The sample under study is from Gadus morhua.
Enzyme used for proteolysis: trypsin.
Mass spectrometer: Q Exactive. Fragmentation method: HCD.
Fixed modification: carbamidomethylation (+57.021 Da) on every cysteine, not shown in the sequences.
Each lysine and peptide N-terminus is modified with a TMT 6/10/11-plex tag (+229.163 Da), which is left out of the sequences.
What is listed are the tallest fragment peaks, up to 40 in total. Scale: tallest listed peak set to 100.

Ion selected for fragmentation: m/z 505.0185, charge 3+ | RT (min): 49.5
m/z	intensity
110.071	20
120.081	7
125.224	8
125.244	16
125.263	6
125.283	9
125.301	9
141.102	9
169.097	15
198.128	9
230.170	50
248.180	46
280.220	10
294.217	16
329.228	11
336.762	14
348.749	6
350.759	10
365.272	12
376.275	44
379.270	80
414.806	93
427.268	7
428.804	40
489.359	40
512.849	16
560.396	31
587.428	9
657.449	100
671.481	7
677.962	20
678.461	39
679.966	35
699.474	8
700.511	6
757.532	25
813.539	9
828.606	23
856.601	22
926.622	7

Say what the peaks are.
internal PA-CO (141.102); internal PA (169.097); cleaved tag (230.170); b1²⁺ (294.217); y4²⁺ (329.228); b2²⁺ (350.759); y1 (376.275); b3²⁺ (379.270); b4²⁺ (428.804); y2 (489.359); b6²⁺ (512.849); y3 (560.396); b1 (587.428); y4 (657.449); b2 (700.511); b3 (757.532); y6 (813.539); a4 (828.606); b4 (856.601); y7 (926.622)

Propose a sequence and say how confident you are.
KLGVPALK
Confidence: 99%

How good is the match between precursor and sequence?
The calculated m/z comes out at 505.0197, for an error of -2.3 ppm.

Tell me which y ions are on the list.
y1, y2, y3, y4, y6 and y7.

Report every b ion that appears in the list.
b1, b2, b3, b4 and b6.